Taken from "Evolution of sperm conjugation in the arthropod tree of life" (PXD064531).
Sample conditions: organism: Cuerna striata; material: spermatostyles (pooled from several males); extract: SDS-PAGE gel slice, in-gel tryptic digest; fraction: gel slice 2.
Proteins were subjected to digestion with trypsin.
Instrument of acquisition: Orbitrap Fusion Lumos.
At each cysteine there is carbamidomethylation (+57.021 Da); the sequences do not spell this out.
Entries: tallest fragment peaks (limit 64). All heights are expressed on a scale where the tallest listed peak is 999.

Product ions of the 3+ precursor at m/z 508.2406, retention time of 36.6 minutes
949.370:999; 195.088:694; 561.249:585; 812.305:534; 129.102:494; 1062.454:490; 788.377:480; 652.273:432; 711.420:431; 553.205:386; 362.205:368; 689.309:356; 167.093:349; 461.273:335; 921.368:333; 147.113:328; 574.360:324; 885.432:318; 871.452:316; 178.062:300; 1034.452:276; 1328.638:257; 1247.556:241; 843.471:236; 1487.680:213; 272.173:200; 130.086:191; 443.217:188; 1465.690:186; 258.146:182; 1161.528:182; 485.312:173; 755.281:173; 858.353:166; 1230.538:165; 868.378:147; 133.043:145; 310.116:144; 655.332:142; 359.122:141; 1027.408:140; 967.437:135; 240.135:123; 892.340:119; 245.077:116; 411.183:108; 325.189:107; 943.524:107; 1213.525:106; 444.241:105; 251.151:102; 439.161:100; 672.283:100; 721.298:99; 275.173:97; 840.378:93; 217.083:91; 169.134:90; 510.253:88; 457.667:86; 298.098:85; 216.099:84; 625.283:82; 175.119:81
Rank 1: GHDENVCHLVSQK
Confidence: 99%
Elemental formula: C62H99N21O22S | Calculated mass: 1521.6994 Da | Mass error: +0.4 ppm | Share of listed intensity explained: 64% | Cleavages seen: 12 of 12 | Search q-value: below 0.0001 | From protein: Uncharacterized protein (g.17744, A0A1B6F1K6) | Measured neutral mass: 1521.700 Da
Fragment matches: {"949.370": "b8", "195.088": "b2", "812.305": "b7", "129.102": "y1-H2O", "1062.454": "b9", "652.273": "b6", "711.420": "y6", "553.205": "b5", "362.205": "y3", "167.093": "a2", "461.273": "y4", "921.368": "a8", "147.113": "y1", "574.360": "y5", "871.452": "y7", "1034.452": "a9", "1328.638": "y11", "130.086": "y1-NH3", "1465.690": "y12", "258.146": "y2-NH3", "1161.528": "b10", "1230.538": "b11-H2O", "133.043": "imm(C(cam))", "310.116": "b3", "359.122": "int. DEN", "245.077": "int. DE", "411.183": "int. CHL", "251.151": "int. HL", "439.161": "b4", "275.173": "y2", "217.083": "int. DE-CO", "510.253": "int. VCHL", "298.098": "int. CH", "216.099": "int. SQ"}
Probable second peptide in the scan: MPVQPCER, charge 2, m/z 508.74; its peaks: y1 175.119, y4 561.249, y5 689.309, y6 788.377, y7 885.432